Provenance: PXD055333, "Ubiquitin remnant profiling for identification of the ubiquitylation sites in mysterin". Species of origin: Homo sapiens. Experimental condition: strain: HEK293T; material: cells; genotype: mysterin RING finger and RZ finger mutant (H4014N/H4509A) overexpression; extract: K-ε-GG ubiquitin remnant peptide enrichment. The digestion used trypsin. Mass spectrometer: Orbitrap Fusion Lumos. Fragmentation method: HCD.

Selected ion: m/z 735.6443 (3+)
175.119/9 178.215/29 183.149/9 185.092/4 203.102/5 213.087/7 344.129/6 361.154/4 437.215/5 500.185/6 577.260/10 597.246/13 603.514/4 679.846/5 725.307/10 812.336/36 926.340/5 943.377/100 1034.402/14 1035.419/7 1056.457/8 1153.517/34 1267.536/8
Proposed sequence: ETMC[Carbamidomethyl]SSK[GG]NPIMSQC[Carbamidomethyl]FDR (99%)
Mods: carbamidomethylation on C4, a diglycine remnant of ubiquitin on K7 and carbamidomethylation on C14; Elemental formula: C87H141N27O32S4; Explained intensity: 77%; Bond coverage: 8 of 16; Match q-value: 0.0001; Source protein: Unconventional myosin-Ic (MYO1C, O00159); Residues: 572-588; Residues whose order the peaks leave open: E1-N8, F15-D16
Peak identities: y(1) 175.119; a(2) 203.102; b(2)-18 213.087; b(3)-18 344.129; y(3) 437.215; y(9)^2 577.260; y(4) 597.246; y(5) 725.307; y(6) 812.336; y(7)-17 926.340; y(7) 943.377; b(8)-18 1034.402; y(8) 1056.457; y(9) 1153.517